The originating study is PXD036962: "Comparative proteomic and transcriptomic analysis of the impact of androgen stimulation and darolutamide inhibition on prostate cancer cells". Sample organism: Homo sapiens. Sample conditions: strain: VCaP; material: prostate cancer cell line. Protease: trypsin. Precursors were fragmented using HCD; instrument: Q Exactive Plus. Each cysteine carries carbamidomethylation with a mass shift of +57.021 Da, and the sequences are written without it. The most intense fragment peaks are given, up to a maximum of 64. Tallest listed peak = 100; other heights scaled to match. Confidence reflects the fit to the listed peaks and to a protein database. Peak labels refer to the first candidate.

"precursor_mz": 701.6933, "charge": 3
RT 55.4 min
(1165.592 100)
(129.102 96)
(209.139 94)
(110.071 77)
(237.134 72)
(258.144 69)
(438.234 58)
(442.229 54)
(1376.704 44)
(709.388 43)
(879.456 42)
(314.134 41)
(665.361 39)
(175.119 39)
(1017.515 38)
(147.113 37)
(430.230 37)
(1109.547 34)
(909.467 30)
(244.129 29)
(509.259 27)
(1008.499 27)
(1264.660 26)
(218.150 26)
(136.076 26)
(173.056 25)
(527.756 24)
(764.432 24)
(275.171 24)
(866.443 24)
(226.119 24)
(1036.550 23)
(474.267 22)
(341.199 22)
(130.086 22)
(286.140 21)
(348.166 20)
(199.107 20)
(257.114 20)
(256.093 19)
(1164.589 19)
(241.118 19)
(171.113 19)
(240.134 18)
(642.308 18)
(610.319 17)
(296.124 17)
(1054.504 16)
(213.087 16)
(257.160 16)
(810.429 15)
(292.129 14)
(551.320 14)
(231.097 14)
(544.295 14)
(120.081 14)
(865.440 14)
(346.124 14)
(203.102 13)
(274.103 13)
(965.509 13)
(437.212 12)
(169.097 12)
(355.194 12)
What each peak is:
y1-H2O+	129.102
a3+	258.144
y3+	438.234
int(PTDK)	442.229
y12+	1376.704
y7+	879.456
int(PTD)	314.134
y5+	665.361
y1+	147.113
y9+	1109.547
y16++	909.467
y8+	1008.499
imm. Y	136.076
b2+	173.056
y6+	764.432
y2+	275.171
y1-NH3+	130.086
b3+	286.140
int(PTDKPA)	610.319
int(PTD-H2O)	296.124
y2-H2O+	257.160
y4+	551.320
int(TED)	346.124
Likeliest peptide: N[Deamidated]GLPTDKPAVTEDVNIYQK 95%
Modified residues: deamidation on N1
Chemical formula: C92H147N23O33
Calculated mass: 2102.0532 Da
Precursor mass error: +2.3 ppm
Share of listed intensity explained: 42%
Observed mass: 2102.058 Da